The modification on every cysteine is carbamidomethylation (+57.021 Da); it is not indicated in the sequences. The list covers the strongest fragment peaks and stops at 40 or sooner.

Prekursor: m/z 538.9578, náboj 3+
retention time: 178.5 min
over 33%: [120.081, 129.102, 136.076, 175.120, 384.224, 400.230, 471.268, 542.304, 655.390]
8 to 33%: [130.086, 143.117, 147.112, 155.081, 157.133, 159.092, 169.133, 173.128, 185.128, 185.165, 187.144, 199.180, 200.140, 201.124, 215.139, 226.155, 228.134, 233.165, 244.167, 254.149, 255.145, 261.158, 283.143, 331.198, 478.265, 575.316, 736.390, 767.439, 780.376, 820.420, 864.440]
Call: FLSQNEQIIAAGAPR
Estimated probability: 0.90
Modifications: none
Formula: C71H115N21O22
Precursor mass error: -0.6 ppm
Explained intensity: 36%
Protein match: Uncharacterized protein (TRIADDRAFT_54964, B3RTH1)
Position in protein: 290-304
Peaks accounted for: 120.081 is imm. F, 175.120 is y(1), 233.165 is a(2), 255.145 is y(2)-NH3, 261.158 is b(2), 400.230 is y(4), 471.268 is y(5), 542.304 is y(6), 655.390 is y(7)

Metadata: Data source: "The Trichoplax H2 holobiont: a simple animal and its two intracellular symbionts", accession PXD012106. The sample was sourced from Trichoplax sp. H2. Sample details: material: whole animals. The proteins underwent trypsin digestion. Instrument: Q Exactive, HCD.